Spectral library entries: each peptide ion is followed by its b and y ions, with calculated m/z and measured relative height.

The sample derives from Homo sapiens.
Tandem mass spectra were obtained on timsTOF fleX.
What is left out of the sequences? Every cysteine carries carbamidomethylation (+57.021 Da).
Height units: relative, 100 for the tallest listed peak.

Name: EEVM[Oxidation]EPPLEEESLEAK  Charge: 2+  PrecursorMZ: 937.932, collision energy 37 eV
347.193 = 36.4 "y3", 505.196 = 66.7 "b4", 547.309 = 77.3 "y5", 634.239 = 89.4 "b5", 676.351 = 100.0 "y6",
805.394 = 47.0 "y7", 828.344 = 18.2 "b7", 934.436 = 34.8 "y8", 941.428 = 54.5 "b8", 1047.520 = 80.3 "y9",
1144.573 = 83.3 "y10", 1241.626 = 16.7 "y11", 1370.669 = 42.4 "y12"

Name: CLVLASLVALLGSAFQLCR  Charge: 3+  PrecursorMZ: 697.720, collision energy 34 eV
448.234 = 100.0 "y3", 644.344 = 47.5 "b6", 723.361 = 66.1 "y5", 856.496 = 66.1 "b8", 938.451 = 83.1 "y8",
1051.535 = 15.3 "y9"

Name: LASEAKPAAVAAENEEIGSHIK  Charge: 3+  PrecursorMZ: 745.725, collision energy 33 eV
484.288 = 38.3 "y4", 505.287 = 59.2 "b11(2+)", 513.764 = 61.7 "y9(2+)", 541.309 = 54.2 "y5", 600.335 = 45.8 "b6",
605.327 = 60.8 "b13(2+)", 613.804 = 52.5 "y11(2+)", 649.323 = 63.3 "y12(2+)", 654.393 = 44.2 "y6", 662.349 = 87.5 "b14(2+)",
726.870 = 79.2 "b15(2+)", 768.425 = 49.2 "b8", 783.436 = 100.0 "y7", 791.391 = 49.2 "b16(2+)", 818.420 = 40.8 "y16(2+)",
839.462 = 68.3 "b9", 912.479 = 53.3 "y8", 938.531 = 20.0 "b10", 988.490 = 55.8 "b20(2+)", 1009.568 = 10.0 "b11",
1026.024 = 95.0 "y20(2+)", 1026.521 = 51.7 "y9", 1080.605 = 33.3 "b12", 1155.564 = 45.8 "y10", 1209.647 = 53.3 "b13",
1226.601 = 24.2 "y11", 1297.638 = 21.7 "y12"

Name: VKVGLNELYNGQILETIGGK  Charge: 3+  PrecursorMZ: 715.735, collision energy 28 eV
475.287 = 82.4 "y5", 497.345 = 68.9 "b5", 594.325 = 100.0 "b11(2+)", 604.330 = 67.6 "y6", 717.414 = 71.6 "y7",
771.438 = 87.8 "b14(2+)", 830.498 = 75.7 "y8", 835.959 = 87.8 "b15(2+)", 853.514 = 13.5 "b8", 1015.578 = 55.4 "y10",
1016.578 = 67.6 "b9", 1315.700 = 14.9 "b12"

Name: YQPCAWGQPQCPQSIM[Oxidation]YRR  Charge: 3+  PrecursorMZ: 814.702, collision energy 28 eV
292.129 = 52.8 "b2", 549.213 = 16.8 "b4", 620.250 = 36.8 "b5", 726.348 = 47.2 "y11(2+)", 790.377 = 42.4 "y12(2+)",
806.329 = 26.4 "b6", 818.888 = 62.4 "y13(2+)", 863.350 = 32.8 "b7", 911.927 = 16.8 "y14(2+)", 947.446 = 36.8 "y15(2+)",
991.409 = 36.8 "b8", 1075.988 = 100.0 "y17(2+)"

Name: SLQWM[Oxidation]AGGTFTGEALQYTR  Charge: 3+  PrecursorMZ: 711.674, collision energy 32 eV
276.167 = 29.7 "y2", 439.230 = 34.9 "y3", 440.730 = 43.8 "y7(2+)", 515.261 = 39.1 "b4", 567.289 = 100.0 "y4",
662.297 = 28.6 "b5", 680.373 = 76.0 "y5", 700.844 = 37.5 "y13(2+)", 733.334 = 28.1 "b6", 751.410 = 16.7 "y6",
790.355 = 30.7 "b7", 880.452 = 32.3 "y7", 902.920 = 42.7 "y16(2+)", 937.474 = 72.9 "y8", 948.424 = 20.3 "b9",
966.949 = 20.8 "y17(2+)", 1038.521 = 42.7 "y9", 1095.493 = 23.4 "b10", 1185.590 = 18.2 "y10"

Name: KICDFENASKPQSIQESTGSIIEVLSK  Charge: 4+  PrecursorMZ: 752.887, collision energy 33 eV
344.716 = 26.6 "y6(2+)", 347.229 = 15.8 "y3", 402.217 = 17.2 "b3", 446.297 = 9.9 "y4", 454.203 = 38.4 "b7(2+)",
517.244 = 11.3 "b4", 567.324 = 35.5 "y11(2+)", 575.340 = 33.5 "y5", 597.285 = 26.1 "b10(2+)", 664.312 = 21.7 "b5",
688.424 = 61.6 "y6", 695.875 = 38.4 "y13(2+)", 709.840 = 19.2 "b12(2+)", 753.356 = 21.2 "b13(2+)", 793.355 = 29.6 "b6",
801.508 = 32.5 "y7", 809.898 = 100.0 "b14(2+)", 873.928 = 31.0 "b15(2+)", 888.540 = 27.6 "y8", 907.398 = 18.2 "b7",
938.449 = 29.6 "b16(2+)", 945.562 = 26.1 "y9", 978.435 = 24.6 "b8", 981.965 = 36.9 "b17(2+)", 1032.489 = 47.8 "b18(2+)",
1046.609 = 30.5 "y10", 1061.000 = 18.7 "b19(2+)", 1065.467 = 10.8 "b9", 1104.516 = 25.6 "b20(2+)", 1133.641 = 22.7 "y11",
1161.057 = 27.1 "b21(2+)", 1193.562 = 5.4 "b10", 1262.684 = 22.2 "y12"

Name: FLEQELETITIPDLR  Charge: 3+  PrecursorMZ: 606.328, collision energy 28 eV
288.203 = 17.1 "y2", 390.202 = 17.4 "b3", 403.230 = 19.7 "y3", 500.283 = 31.5 "y4", 518.261 = 17.4 "b4",
529.298 = 16.4 "y9(2+)", 613.367 = 15.4 "y5", 647.304 = 9.2 "b5", 714.391 = 20.3 "y12(2+)", 714.414 = 100.0 "y6",
760.388 = 11.8 "b6", 827.499 = 20.7 "y7", 889.430 = 20.7 "b7", 928.546 = 16.4 "y8", 990.478 = 22.0 "b8",
1057.589 = 3.3 "y9", 1170.673 = 15.1 "y10"

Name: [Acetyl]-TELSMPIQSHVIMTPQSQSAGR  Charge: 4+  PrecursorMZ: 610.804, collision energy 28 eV
303.178 = 49.0 "y3", 390.210 = 72.6 "y4", 588.296 = 43.1 "y11(2+)", 749.875 = 78.4 "y14(2+)", 805.899 = 100.0 "b14(2+)",
813.904 = 20.6 "y15(2+)", 814.401 = 55.9 "b7", 830.411 = 46.1 "y8", 870.447 = 45.1 "y16(2+)", 942.460 = 28.4 "b8",
984.493 = 49.0 "y18(2+)"